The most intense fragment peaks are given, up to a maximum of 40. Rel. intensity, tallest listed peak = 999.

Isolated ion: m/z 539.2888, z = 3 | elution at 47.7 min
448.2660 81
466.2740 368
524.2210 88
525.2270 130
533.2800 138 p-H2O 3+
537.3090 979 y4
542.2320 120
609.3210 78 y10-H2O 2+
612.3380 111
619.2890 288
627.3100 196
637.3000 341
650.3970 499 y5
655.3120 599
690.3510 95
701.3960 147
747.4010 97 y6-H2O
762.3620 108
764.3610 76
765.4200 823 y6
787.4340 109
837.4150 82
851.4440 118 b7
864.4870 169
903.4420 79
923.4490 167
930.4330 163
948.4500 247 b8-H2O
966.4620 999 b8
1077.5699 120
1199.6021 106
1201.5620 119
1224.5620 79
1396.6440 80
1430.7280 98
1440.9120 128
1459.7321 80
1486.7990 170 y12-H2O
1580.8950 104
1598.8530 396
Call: (-17.03)-QLREQVNDLFSRK (moderate); alternatively (-17.03)-QLREQNVDLFSRK (very weak)
The order of two neighbouring residues is in doubt.
Neutral mass: 1614.845 Da

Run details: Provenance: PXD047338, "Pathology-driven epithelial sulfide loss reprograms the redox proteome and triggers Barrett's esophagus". Biological source: Homo sapiens. The sample: material: esophageal biopsy. The proteins were cleaved with trypsin. The instrument used was timsTOF Pro 2.